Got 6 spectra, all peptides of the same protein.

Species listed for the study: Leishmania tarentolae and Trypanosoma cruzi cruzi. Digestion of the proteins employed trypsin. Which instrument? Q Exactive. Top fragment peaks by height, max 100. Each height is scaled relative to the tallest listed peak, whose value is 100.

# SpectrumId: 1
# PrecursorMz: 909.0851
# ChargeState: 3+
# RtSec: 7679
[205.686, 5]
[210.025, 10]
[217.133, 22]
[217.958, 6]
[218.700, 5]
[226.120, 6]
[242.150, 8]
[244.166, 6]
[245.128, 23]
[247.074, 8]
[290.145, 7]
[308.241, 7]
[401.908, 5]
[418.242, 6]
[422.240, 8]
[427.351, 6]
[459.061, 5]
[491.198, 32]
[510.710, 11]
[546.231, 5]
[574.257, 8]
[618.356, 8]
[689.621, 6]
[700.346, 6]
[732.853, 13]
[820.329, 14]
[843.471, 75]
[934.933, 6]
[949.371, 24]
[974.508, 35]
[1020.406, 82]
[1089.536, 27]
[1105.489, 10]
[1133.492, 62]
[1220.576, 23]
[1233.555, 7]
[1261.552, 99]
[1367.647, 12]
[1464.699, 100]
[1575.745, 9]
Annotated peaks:
ion	m/z
y2	290.145
y3	418.242
y5	618.356
y7	843.471
y7^2	422.240
y8	974.508
y9	1089.536
y10	1220.576
y11	1367.647
y12	1464.699
y12^2	732.853
b5	574.257
b7	820.329
b8	949.371
b9	1020.406
b9^2	510.710
b10	1133.492
b11	1261.552
y13-NH3	1575.745
a10	1105.489
a11	1233.555
internal PF-CO	217.133
internal QP	226.120
internal LQ	242.150
internal PF	245.128
internal DM	247.074
internal PFMD	491.198
Potential peptides:
#1 SRSQDMDEALQPFMDMPQSLKDR	very strong

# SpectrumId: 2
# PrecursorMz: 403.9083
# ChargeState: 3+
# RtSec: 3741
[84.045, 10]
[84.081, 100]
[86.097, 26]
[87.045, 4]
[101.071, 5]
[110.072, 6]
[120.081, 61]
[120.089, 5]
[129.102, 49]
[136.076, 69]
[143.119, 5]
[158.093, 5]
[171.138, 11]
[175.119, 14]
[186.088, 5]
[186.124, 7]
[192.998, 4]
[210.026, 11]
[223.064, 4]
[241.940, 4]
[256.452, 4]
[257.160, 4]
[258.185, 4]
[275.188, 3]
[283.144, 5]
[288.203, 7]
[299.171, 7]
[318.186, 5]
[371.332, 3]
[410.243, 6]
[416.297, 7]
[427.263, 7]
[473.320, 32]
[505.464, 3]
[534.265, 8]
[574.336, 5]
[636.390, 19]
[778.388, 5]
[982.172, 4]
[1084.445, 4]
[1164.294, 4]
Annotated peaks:
ion	m/z
y1	175.119
y2	288.203
y3	416.297
y4	473.320
y5	636.390
b2	257.160
b4	427.263
b5	574.336
y1-NH3	158.093
b2-H2O^2	120.081
b4-NH3	410.243
internal QG	186.088
internal GK	186.124
internal QGL	299.171
imm. Q-NH3	84.045
imm. K-NH3	84.081
imm. L/I	86.097
imm. Q	101.071
imm. Y	136.076
Potential peptides:
#1 KQGLFYGKLR	very strong

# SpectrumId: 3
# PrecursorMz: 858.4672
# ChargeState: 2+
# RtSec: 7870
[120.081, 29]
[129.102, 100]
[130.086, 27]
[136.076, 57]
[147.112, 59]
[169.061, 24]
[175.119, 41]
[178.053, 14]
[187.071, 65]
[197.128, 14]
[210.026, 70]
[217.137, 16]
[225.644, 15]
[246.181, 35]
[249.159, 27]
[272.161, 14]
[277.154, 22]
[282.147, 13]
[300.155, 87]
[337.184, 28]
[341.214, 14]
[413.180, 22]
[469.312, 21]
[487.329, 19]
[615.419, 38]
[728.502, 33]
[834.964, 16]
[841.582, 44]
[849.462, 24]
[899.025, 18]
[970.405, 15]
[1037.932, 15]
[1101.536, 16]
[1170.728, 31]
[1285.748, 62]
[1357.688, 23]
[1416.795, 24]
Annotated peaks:
ion	m/z
y1	147.112
y2	246.181
y4	487.329
y5	615.419
y6	728.502
y7	841.582
y10	1170.728
y11	1285.748
y12	1416.795
b2	187.071
b3	300.155
b12	1357.688
y1-H2O	129.102
y1-NH3	130.086
y4-H2O	469.312
b2-H2O	169.061
b3-H2O	282.147
b4-H2O	413.180
b9-H2O	970.405
a3	272.161
precursor-H2O^2	849.462
Potential peptides:
#1 EGLMDDDVLLKQIVK	very strong

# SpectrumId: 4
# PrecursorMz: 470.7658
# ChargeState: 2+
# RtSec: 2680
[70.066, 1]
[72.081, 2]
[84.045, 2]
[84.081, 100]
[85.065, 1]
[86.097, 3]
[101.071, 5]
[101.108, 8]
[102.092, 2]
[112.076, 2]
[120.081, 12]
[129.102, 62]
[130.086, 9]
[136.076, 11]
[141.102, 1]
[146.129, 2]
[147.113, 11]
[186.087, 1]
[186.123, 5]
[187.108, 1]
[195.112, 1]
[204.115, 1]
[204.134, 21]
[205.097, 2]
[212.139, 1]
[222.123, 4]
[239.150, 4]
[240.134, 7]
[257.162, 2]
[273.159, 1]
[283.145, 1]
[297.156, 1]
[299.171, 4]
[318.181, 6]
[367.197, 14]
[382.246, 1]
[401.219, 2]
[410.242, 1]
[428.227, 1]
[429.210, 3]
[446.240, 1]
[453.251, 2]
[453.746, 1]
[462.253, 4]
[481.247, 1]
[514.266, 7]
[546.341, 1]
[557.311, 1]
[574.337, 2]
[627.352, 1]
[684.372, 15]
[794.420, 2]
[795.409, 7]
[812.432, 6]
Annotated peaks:
ion	m/z
y1	147.113
y2	204.134
y3	367.197
y4	514.266
y5	627.352
y6	684.372
y7	812.432
b2	257.162
b5	574.337
b7	794.420
y1-H2O	129.102
y1-NH3	130.086
y2-H2O	186.123
y2-NH3	187.108
y7-NH3	795.409
b2-H2O	239.150
b2-NH3	240.134
b3-NH3	297.156
b4-NH3	410.242
b5-NH3	557.311
a1	101.108
a5	546.341
precursor-NH3^2	462.253
internal QG	186.087
internal QGL	299.171
internal GLF	318.181
internal QGLF	446.240
internal GLFY	481.247
imm. Q-NH3	84.045
imm. K-NH3	84.081
imm. L/I	86.097
imm. Q	101.071
imm. F	120.081
imm. Y	136.076
Potential peptides:
#1 KQGLFYGK	very strong

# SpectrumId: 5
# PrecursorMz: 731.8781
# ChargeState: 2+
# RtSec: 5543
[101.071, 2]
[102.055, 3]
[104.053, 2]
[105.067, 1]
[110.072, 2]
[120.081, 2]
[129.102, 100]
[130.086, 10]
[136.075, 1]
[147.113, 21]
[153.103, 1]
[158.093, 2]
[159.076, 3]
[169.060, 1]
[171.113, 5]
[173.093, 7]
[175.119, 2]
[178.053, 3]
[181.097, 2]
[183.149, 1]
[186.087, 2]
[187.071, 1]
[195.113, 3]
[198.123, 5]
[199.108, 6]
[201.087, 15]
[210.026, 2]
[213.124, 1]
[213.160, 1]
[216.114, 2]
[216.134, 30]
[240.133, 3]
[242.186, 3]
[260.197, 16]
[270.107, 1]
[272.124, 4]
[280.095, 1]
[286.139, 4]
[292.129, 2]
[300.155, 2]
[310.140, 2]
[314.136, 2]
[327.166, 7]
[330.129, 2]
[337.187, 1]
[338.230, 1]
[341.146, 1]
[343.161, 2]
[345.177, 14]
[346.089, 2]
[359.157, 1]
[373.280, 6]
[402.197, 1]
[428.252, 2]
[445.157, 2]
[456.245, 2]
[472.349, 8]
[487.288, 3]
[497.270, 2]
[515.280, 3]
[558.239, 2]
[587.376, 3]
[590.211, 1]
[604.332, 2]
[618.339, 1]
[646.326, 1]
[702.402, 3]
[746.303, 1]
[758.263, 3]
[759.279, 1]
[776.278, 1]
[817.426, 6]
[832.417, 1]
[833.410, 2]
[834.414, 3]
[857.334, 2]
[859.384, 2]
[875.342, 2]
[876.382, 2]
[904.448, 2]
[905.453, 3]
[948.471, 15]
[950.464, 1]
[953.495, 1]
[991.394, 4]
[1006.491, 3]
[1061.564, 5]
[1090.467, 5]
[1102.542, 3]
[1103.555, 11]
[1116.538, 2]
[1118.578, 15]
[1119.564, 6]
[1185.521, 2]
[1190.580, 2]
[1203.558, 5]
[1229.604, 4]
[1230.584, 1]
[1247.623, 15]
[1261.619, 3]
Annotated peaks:
ion	m/z
y1	147.113
y2	260.197
y3	373.280
y4	472.349
y5	587.376
y6	702.402
y7	817.426
y8	948.471
y9	1061.564
y10	1118.578
y11	1247.623
b2	216.134
b3	345.177
b4	402.197
b5	515.280
b6	646.326
b8	876.382
b9	991.394
b10	1090.467
b11	1203.558
y1-H2O	129.102
y1-NH3	130.086
y2-H2O	242.186
y11-H2O	1229.604
y11-NH3	1230.584
b2-H2O	198.123
b2-NH3	199.108
b3-H2O	327.166
b5-H2O	497.270
a5	487.288
internal EG-CO	159.076
internal EG-H2O	169.060
internal GL	171.113
internal EG	187.071
internal VL	213.160
internal EGL	300.155
internal DDV	330.129
internal DDD	346.089
internal KEGL	428.252
internal DDDV	445.157
imm. E	102.055
imm. M	104.053
Potential peptides:
#1 SKEGLMDDDVLLK	very strong

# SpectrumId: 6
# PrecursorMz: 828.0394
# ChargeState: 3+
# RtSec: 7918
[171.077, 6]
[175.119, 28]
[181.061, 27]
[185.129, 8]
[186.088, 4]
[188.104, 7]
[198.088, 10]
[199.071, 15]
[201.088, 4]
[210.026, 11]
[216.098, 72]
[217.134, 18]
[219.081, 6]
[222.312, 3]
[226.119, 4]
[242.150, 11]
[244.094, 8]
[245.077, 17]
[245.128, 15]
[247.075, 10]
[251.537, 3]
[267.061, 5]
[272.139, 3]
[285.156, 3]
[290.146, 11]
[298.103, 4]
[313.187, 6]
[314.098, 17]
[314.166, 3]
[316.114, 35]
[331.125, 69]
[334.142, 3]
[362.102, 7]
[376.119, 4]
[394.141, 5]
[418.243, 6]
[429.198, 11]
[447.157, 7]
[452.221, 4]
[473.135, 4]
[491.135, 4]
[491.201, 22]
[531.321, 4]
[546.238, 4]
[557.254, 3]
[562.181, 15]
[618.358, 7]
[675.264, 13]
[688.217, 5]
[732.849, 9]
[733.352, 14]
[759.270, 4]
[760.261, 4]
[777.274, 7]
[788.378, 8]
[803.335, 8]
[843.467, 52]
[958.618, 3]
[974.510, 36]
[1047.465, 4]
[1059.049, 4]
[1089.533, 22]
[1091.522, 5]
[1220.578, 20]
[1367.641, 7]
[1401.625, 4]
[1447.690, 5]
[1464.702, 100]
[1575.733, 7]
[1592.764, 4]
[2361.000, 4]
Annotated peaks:
ion	m/z
y1	175.119
y2	290.146
y3	418.243
y4	531.321
y5	618.358
y7	843.467
y8	974.510
y9	1089.533
y10	1220.578
y11	1367.641
y12	1464.702
y12^2	732.849
y13	1592.764
b2	216.098
b3	331.125
b7	777.274
y2-H2O	272.139
y12-NH3	1447.690
y13-NH3	1575.733
y13-NH3^2	788.378
b2-H2O	198.088
b2-NH3	199.071
b3-NH3	314.098
b6-H2O	688.217
b7-H2O	759.270
a2	188.104
internal AL	185.129
internal EA	201.088
internal PF-CO	217.134
internal DM-CO	219.081
internal QP	226.119
internal LQ	242.150
internal QD	244.094
internal DE	245.077
internal PF	245.128
internal DM	247.075
internal DEA-H2O	298.103
internal ALQ	313.187
internal DEA	316.114
internal DMD	362.102
internal MDE	376.119
internal FMD	394.141
internal DEAL	429.198
internal MDEA	447.157
y12^2 iso1	733.352
Potential peptides:
#1 SQDMDEALQPFMDMPQSLKDR	very strong

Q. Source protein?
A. Chromosome passenger complex (CPC) protein INCENP N terminal (LtaPh_3539500, A0A640KUY9, Leishmania tarentolae).

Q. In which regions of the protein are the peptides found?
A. SRSQDMDEALQPFMDMPQSLKDR (66-88), SQDMDEALQPFMDMPQSLKDR (68-88), SKEGLMDDDVLLK (139-151), EGLMDDDVLLKQIVK (141-155), KQGLFYGK (340-347), KQGLFYGKLR (340-349).

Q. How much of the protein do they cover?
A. 50 of 604 residues; coverage 8%.